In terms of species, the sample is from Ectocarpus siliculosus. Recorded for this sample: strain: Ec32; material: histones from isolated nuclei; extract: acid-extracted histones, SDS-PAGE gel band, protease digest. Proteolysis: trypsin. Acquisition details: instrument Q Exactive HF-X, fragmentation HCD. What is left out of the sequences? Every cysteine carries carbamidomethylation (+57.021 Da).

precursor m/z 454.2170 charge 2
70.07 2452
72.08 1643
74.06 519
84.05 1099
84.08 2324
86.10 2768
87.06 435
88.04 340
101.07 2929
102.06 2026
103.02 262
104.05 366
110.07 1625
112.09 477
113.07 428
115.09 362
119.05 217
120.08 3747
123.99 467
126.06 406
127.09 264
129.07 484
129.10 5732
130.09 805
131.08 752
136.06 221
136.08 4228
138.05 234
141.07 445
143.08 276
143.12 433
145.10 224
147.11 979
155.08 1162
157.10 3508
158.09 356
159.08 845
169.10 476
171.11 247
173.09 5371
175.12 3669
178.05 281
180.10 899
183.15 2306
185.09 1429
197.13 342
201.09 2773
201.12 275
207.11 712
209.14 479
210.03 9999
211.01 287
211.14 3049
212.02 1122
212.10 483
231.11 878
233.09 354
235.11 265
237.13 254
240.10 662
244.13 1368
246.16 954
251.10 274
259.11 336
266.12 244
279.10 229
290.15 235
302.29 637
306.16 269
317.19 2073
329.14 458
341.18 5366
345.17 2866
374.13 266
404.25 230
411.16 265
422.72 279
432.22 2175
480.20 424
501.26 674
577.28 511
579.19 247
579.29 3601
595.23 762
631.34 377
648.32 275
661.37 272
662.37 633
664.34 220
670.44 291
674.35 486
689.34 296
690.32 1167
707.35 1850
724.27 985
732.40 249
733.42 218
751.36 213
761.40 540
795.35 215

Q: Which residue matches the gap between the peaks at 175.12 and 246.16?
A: They sit 71.04 apart, and that matches alanine (A) (residue mass 71.04).

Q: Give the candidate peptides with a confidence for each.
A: AEQFDAAR
Est. probability: 0.99
Not ruled out: nothing close

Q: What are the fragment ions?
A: 175.12 (y1 +R) | 246.16 (y2 +A) | 317.19 (y3 +A) | 432.22 (y4 +D) | 579.29 (y5 +F) | 290.15 (y5^2+) | 707.35 (y6 +Q) | 201.09 (b2 +AE) | 329.14 (b3 +Q) | 158.09 (y1-NH3) | 689.34 (y6-H2O) | 690.32 (y6-NH3) | 345.17 (y6-H2O^2+) | 173.09 (a2) | 84.05 (E-H2O immonium) | 88.04 (D immonium) | 101.07 (Q immonium) | 102.06 (E immonium) | 112.09 (R-NH3 immonium) | 120.08 (F immonium)

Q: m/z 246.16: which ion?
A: That peak, m/z 246.16, is y2: the last 2 residues (AR), charge 1+.

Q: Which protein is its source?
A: Sugar phosphate transporter domain-containing protein (Esi_0154_0044, D7FL66), residues 127 to 134.

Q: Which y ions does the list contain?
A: y1, y2, y3, y4, y5 and y6.